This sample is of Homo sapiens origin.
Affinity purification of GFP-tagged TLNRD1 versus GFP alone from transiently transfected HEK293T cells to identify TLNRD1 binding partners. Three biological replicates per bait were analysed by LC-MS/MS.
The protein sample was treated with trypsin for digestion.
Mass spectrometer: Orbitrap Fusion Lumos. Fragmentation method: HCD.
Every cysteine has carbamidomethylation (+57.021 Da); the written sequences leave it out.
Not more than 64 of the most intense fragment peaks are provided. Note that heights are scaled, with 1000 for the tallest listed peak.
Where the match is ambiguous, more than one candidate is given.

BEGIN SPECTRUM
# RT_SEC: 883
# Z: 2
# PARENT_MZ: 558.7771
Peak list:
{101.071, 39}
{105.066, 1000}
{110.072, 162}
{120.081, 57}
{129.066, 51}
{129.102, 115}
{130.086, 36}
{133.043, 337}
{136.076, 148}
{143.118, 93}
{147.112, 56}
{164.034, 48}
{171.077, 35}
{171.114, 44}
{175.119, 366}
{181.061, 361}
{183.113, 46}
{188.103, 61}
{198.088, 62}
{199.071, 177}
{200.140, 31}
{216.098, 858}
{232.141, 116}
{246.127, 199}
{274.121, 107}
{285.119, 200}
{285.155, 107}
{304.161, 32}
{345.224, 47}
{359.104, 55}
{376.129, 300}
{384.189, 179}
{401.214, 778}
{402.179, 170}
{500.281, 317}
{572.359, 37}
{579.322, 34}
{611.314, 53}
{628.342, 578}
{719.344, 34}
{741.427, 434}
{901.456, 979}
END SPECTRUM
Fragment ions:
- 175.12: y1 +R
- 304.16: y2 +E
- 401.21: y3 +P
- 500.28: y4 +V
- 628.34: y5 +Q
- 741.43: y6 +L
- 901.46: y7 +C
- 216.10: b2 +SQ
- 376.13: b3 +C
- 384.19: y3-NH3
- 611.31: y5-NH3
- 198.09: b2-H2O
- 199.07: b2-NH3
- 359.10: b3-NH3
- 188.10: a2
- 246.13: internal CL-CO
- 274.12: internal CL
- 402.18: internal QCL
- 101.07: imm Q
- 133.04: imm C(cam)
Potential peptides:
1. SQCLQVPER [high]
Mods: only the fixed ones
Formula: C45H77N15O16S
Explained intensity: 68%
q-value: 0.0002
Source protein: Programmed cell death protein 2-like (PDCD2L, Q9BRP1)
Protein positions: 98-106
Organism: Homo sapiens
Order not shown by the fragments: S1-Q2